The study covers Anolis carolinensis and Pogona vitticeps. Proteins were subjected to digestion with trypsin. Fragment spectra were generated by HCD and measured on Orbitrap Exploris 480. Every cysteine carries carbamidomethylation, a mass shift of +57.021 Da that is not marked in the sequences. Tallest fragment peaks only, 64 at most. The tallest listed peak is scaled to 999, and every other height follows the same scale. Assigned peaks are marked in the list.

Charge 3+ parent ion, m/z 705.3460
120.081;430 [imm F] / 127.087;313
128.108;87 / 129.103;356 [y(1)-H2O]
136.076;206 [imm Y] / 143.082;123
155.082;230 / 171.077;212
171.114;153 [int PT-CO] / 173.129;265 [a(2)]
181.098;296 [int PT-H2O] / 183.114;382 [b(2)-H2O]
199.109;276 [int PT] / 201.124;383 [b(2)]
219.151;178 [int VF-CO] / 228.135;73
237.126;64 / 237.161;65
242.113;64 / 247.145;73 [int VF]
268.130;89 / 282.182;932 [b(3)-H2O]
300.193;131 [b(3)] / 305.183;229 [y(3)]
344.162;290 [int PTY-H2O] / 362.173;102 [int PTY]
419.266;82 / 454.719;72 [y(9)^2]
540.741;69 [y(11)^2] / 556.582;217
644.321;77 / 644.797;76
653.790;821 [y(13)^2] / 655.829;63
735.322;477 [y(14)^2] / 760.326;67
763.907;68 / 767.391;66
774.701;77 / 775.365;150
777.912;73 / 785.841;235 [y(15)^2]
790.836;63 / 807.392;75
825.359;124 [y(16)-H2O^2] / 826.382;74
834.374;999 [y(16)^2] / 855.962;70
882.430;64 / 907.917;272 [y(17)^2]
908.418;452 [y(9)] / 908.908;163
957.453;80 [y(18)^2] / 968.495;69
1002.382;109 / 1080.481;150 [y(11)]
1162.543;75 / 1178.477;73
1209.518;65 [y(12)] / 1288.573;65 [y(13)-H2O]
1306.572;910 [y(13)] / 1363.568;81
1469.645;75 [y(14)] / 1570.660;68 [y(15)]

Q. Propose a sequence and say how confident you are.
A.
* VTVFPTYPEGDGGRMSDTGK (0.90)

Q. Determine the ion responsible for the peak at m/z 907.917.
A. The peak at m/z 907.917 is y(17)^2: the last 17 residues (FPTYPEGDGGRMSDTGK), charge 2+.

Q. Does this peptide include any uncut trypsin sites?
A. Cleavage did not occur after R14; the total is 1.

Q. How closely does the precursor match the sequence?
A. The deviation from the calculated m/z of 705.3335 is +17.7 ppm.

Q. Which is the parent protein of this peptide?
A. Collagen alpha-1(XII) chain isoform X1 (COL12A1, A0ABM5GDJ7, Pogona vitticeps), residues 1915 to 1934.